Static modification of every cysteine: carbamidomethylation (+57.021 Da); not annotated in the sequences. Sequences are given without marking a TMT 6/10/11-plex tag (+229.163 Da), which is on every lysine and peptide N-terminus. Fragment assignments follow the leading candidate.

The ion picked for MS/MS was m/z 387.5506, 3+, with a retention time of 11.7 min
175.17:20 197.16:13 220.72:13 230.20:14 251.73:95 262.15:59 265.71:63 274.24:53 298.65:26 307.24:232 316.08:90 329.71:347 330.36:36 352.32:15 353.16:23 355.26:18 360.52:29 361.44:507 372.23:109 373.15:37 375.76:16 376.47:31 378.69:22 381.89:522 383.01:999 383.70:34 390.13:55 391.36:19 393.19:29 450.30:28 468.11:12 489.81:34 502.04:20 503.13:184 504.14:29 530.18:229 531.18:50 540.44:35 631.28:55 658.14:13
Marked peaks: {"175.17": "y(1)", "262.15": "y(2)", "390.13": "y(3)", "503.13": "y(4)", "631.28": "y(5)", "316.08": "y(5)++", "393.19": "b(1)", "530.18": "b(2)", "265.71": "b(2)++", "329.71": "b(3)++", "450.30": "b(5)++", "372.23": "y(3)-H2O", "307.24": "y(5)-H2O++", "504.14": "y(4) M+1", "531.18": "b(2) M+1"}
Top candidate: YHQLQSR, 0.99
Modifications: only the fixed ones; Precursor mass error: -0.1 ppm; Share of listed intensity explained: 37%; Cleavages seen: 6 of 6; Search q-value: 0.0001; Precursor neutral mass: 1159.630 Da

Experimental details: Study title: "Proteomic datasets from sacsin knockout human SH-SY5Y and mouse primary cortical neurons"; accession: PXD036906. Origin (species): Mus musculus. The study asks how loss of sacsin, the protein mutated in the inherited cerebellar ataxia ARSACS, causes cellular deficits. Sacsin knockout and wild type human SH-SY5Y cells and mouse primary cortical neurons were profiled by proteome, phosphoproteome, kinome and surfaceome analyses. The single run here is a TMT-multiplexed primary neuron proteome search result that combines both genotypes. Proteolysis: trypsin. Tandem mass spectra were obtained by CID. Fragment m/z values are accurate only to about 0.5.